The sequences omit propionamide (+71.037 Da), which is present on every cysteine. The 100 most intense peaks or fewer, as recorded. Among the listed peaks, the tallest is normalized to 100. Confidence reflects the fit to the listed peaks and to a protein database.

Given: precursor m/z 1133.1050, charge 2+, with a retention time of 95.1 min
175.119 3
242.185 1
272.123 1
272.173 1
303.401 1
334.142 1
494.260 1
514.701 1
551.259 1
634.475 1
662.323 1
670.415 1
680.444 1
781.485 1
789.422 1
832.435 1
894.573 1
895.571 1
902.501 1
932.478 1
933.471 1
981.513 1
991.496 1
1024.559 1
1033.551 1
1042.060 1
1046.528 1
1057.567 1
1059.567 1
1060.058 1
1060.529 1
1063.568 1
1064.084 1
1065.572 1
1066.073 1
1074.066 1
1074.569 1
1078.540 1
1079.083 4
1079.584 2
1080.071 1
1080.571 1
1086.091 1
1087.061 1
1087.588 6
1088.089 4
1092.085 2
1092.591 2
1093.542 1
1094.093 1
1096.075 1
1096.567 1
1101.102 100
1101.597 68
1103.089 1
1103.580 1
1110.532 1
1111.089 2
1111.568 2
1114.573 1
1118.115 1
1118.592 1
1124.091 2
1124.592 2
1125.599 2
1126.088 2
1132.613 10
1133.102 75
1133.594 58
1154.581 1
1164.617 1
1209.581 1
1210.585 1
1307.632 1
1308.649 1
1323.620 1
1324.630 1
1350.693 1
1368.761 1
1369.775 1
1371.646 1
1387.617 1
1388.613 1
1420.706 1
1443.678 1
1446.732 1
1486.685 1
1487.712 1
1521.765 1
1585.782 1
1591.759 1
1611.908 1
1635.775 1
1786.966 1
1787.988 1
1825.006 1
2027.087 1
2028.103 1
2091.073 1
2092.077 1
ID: M[Oxidation]SVQPTVSLGGFEITPPVVLR, carrying a sodium ion in place of a proton (+21.982 Da) at an undetermined site
Confidence: 40%
Other possibilities: something else (confidence 60%)
Observed mass: 2264.195 Da
Assigned peaks:
- y1, 175.119
- b3, 334.142
- y6, 680.444
- y7, 781.485
- y8, 894.573
- y8 iso1, 895.571
- y17^2+, 902.501
- y20^2+, 1059.567
- prec-CH4SO^2+, 1101.102
- prec-CH4SO^2+ iso1, 1101.597
- prec-H2O^2+, 1124.091
- prec-H2O^2+ iso1, 1124.592
- prec^2+, 1133.102
- prec^2+ iso1, 1133.594
- b13-CH4SO, 1307.632
- b13, 1371.646
- b14-CH4SO, 1420.706
- b15-CH4SO, 1521.765
- b15, 1585.782
- y17-NH3, 1786.966
- b20-CH4SO, 2027.087
- b20-CH4SO iso1, 2028.103
- b20, 2091.073
- b20 iso1, 2092.077

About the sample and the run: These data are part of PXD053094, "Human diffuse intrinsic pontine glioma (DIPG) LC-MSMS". Source species: Homo sapiens. Conditions of this sample: material: anti-Flag immunoprecipitate from whole-cell lysate; extract: Flag affinity pull-down, SDS-PAGE gel bands. Digestion enzyme: trypsin. Mass spectrometer Q Exactive HF, fragmentation HCD.